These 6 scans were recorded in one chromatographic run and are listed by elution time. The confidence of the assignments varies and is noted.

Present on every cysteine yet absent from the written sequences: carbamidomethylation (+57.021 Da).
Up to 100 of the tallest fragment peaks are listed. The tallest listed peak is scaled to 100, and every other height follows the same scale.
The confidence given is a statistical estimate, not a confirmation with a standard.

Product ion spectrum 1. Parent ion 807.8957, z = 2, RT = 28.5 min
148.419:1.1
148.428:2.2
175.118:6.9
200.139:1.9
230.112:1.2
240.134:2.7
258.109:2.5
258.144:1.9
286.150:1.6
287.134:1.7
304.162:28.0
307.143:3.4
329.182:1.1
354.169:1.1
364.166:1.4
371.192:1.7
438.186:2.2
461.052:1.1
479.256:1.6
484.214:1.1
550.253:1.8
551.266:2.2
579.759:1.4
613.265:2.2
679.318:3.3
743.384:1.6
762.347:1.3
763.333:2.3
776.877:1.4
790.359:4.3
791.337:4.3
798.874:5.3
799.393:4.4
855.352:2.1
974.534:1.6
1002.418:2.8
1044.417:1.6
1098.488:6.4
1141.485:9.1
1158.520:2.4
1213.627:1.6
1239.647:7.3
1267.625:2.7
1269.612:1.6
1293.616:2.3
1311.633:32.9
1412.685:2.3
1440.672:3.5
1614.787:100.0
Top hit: VSAAKPPVTEGHDER, carrying a sodium ion in place of a proton (+21.982 Da) at an undetermined site
Match confidence: possible, 40%
Alternatives: something unlisted [possible, 60%]
Neutral mass: 1613.777 Da
Peak annotations: y1 175.118, y2 304.162, y5 613.265, y10 1158.520, y10++ 579.759, y12++ 679.318, b3 258.144, b4 329.182, b13 1311.633, b14 1440.672, y2-H2O 286.150, y2-NH3 287.134, y9-NH3 1044.417, y10-NH3 1141.485, b3-H2O 240.134, b13-H2O 1293.616, a14 1412.685, p-NH3++ 799.393, p 1614.787, int SAA 230.112

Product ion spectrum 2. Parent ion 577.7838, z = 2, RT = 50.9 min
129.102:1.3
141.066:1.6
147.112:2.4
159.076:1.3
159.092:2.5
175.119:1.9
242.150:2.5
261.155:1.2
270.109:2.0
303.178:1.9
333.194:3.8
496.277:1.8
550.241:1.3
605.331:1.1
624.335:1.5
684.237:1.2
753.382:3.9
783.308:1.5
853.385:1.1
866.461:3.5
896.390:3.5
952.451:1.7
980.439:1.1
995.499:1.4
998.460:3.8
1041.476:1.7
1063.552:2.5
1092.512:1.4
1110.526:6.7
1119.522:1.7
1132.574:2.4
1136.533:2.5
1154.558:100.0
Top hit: LQLVETNCR, carrying a sodium ion in place of a proton (+21.982 Da) at an undetermined site
Match confidence: possible, 40%
Alternatives: something unlisted [possible, 60%]
Neutral mass: 1153.553 Da
Peak annotations: y1 175.119, y4 550.241, y8 1041.476, b2 242.150, b5 605.331, b8 980.439, y5-NH3 684.237, y6-NH3 783.308, y7-NH3 896.390, a8 952.451, p 1154.558

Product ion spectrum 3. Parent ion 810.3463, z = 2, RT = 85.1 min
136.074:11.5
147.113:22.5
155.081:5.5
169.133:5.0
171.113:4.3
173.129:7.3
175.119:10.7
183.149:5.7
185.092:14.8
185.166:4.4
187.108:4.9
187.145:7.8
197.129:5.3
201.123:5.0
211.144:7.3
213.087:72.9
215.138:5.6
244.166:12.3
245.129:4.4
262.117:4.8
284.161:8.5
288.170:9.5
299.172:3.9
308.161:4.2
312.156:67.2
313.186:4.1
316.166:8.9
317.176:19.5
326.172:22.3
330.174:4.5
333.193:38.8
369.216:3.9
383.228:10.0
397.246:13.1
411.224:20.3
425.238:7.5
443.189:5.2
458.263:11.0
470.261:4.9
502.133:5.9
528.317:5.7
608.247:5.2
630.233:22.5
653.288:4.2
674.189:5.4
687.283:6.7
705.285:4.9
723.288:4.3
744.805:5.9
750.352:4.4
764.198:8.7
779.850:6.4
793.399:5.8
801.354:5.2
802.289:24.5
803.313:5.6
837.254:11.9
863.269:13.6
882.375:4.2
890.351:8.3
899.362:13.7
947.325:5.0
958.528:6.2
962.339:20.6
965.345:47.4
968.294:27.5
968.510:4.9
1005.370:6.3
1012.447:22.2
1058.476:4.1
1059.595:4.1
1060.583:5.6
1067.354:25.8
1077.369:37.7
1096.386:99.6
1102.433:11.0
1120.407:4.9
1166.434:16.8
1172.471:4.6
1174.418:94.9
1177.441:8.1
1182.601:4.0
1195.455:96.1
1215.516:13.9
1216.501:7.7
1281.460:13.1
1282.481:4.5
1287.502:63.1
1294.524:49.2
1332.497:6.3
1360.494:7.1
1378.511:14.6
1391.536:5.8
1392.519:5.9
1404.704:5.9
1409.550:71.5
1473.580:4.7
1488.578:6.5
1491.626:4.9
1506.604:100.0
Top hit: IPDVVMYGDCDWK and a sodium ion in place of a proton (+21.982 Da), position not fixed by the fragments
Match confidence: probable, 90%
Neutral mass: 1618.678 Da
Peak annotations: y1 147.113, y2 333.193, y4 608.247, y6 802.289, y7 965.345, y8 1096.386, y9 1195.455, y10 1294.524, y11 1409.550, y11++ 705.285, y12 1506.604, b2 211.144, b3 326.172, b4 425.238, b9 1012.447, b10 1172.471, b11 1287.502, b12 1473.580, y2-NH3 316.166, y9-H2O 1177.441, y11-H2O 1391.536, y11-NH3 1392.519, y12-H2O++ 744.805, b3-H2O 308.161, a2 183.149, a4 397.246, int PD-CO 185.092, int PD 213.087, int PDV 312.156, int PDVV 411.224, imm. Y 136.074

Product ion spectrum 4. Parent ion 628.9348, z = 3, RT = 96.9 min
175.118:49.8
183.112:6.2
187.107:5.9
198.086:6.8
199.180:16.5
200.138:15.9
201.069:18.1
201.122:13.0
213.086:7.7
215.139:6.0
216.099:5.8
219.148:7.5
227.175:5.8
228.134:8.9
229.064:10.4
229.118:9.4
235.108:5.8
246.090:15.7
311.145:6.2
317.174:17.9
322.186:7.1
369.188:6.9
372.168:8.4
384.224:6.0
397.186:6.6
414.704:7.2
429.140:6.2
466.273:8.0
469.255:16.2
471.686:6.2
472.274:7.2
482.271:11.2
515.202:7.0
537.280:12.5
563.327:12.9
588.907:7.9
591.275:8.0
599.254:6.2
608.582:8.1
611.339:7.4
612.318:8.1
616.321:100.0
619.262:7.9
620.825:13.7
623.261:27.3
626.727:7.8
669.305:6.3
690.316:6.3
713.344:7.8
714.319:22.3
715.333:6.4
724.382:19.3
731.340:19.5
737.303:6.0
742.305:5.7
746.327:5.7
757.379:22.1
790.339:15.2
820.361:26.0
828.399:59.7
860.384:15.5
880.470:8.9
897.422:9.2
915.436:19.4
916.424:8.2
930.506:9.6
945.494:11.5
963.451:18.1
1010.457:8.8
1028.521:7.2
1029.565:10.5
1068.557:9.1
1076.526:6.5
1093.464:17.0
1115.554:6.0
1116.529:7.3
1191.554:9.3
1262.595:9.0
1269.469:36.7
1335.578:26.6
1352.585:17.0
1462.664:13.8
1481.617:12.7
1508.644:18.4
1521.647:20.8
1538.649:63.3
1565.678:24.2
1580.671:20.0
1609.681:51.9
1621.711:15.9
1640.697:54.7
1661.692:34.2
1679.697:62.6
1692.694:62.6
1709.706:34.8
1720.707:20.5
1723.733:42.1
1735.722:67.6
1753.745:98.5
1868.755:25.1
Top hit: MNTGEQASLSPDFFFR, carrying a calcium ion in place of two protons (+37.947 Da) at an undetermined site
Match confidence: probable, 90%
Neutral mass: 1883.783 Da
Peak annotations: y1 175.118, y2 322.186, y3 469.255, y4 616.321, y5 731.340, y6 828.399, y6++ 414.704, y7 915.436, y8 1028.521, y9 1115.554, y12 1481.617, y13 1538.649, y14++ 820.361, y15 1753.745, b2 246.090, b12 1269.469, y5-H2O 713.344, y5-NH3 714.319, y7-H2O 897.422, y14-H2O 1621.711, y15-H2O 1735.722, b2-NH3 229.064, p-NH3+++ 623.261, int SL-H2O 183.112, int NT-H2O 198.086, int SL 201.122, int PD 213.086, int NT 216.099

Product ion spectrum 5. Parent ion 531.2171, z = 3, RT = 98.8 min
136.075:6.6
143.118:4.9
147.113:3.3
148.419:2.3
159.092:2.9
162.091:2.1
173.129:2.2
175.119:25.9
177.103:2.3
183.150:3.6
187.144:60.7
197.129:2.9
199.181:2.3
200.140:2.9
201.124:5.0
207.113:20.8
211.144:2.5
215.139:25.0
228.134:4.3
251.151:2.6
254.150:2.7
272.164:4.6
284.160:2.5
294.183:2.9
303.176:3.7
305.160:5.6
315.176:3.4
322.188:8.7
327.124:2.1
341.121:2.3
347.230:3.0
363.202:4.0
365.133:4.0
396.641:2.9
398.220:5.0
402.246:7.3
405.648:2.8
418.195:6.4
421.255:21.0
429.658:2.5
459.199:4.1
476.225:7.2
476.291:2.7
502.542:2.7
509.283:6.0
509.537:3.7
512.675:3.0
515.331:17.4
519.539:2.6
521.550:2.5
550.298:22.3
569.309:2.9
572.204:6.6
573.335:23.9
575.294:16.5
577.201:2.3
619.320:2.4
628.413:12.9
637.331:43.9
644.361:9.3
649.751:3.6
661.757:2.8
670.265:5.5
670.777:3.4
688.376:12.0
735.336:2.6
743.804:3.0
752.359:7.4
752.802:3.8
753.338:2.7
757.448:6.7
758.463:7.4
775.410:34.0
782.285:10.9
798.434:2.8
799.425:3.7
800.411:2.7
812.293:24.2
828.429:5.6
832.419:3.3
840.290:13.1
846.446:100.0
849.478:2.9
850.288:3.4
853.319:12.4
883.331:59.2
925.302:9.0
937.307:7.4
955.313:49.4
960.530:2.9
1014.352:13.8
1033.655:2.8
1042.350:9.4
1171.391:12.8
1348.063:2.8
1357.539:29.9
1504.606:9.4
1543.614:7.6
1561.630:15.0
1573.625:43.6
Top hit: SFGFFSEDSEVFR and a calcium ion in place of two protons (+37.947 Da), position not fixed by the fragments
Match confidence: probable, 90%
Neutral mass: 1590.629 Da
Peak annotations: y1 175.119, y2 322.188, y3 421.255, y4 550.298, y5 637.331, y6 752.359, y11 1357.539, y12 1504.606, y12++ 752.802, b7 840.290, b8 955.313, b9 1042.350, b10 1171.391, y2-NH3 305.160, y5-H2O 619.320, y6-NH3 735.336, y11-H2O++ 670.265, y12-H2O++ 743.804, b8-H2O 937.307, a2 207.113, a7 812.293, a9 1014.352

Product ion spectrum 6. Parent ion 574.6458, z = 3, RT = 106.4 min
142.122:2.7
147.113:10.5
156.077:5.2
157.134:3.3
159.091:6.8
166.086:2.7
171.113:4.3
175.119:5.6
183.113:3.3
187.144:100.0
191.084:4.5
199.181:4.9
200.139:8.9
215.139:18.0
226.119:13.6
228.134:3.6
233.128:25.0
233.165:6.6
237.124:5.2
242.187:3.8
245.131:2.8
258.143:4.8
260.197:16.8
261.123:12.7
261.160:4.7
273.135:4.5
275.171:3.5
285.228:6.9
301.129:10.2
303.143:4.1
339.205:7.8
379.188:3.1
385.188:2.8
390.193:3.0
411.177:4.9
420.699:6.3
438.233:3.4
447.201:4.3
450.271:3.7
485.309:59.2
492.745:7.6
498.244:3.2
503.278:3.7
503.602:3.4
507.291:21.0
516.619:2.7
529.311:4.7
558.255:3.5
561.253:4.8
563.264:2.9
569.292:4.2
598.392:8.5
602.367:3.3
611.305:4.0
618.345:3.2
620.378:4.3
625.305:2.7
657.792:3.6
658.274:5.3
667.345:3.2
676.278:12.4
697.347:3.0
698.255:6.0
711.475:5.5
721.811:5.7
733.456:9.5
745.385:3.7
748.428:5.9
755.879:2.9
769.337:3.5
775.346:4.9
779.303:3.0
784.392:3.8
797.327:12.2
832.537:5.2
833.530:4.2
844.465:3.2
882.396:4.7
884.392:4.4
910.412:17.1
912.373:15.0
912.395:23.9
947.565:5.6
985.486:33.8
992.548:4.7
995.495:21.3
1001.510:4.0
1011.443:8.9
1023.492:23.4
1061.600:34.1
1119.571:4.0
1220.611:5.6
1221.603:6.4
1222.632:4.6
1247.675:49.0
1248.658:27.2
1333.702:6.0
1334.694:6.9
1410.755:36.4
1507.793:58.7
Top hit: TLPYWNDVIIPQLK with a sodium ion in place of a proton (+21.982 Da); the site is not settled
Match confidence: probable, 90%
Neutral mass: 1720.916 Da
Peak annotations: y1 147.113, y2 260.197, y4 485.309, y5 598.392, y6 711.475, y8 947.565, y9 1061.600, y10 1247.675, y11 1410.755, y12 1507.793, b2 215.139, b7 912.395, b8 1011.443, b11 1334.694, y2-H2O 242.187, y12-H2O++ 745.385, b10-NH3 1220.611, a2 187.144, a7 884.392, int PQ 226.119, int PY-CO 233.128, int PY 261.123, int WN-CO 273.135, int WN 301.129, int IPQ 339.205, int PYW 447.201, int PYWND[+21.9819] 698.255, int PYWND[+21.9819]V 797.327, imm. W 159.091

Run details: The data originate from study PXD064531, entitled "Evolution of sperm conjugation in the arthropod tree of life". The study traces how sperm conjugation evolved across arthropods and uses comparative proteomics of spermatostyles (sperm conjugate structures) from true bugs to test for molecular convergence with beetles. Spermatostyles pooled from several males were prepared in two replicate samples per species, each split into four gel slices. Conditions of this sample: organism: Cuerna striata; material: spermatostyles (pooled from several males); extract: SDS-PAGE gel slice, in-gel tryptic digest; fraction: gel slice 4. Digestion enzyme: trypsin. The mass spectrometer used for acquisition was Orbitrap Fusion Lumos.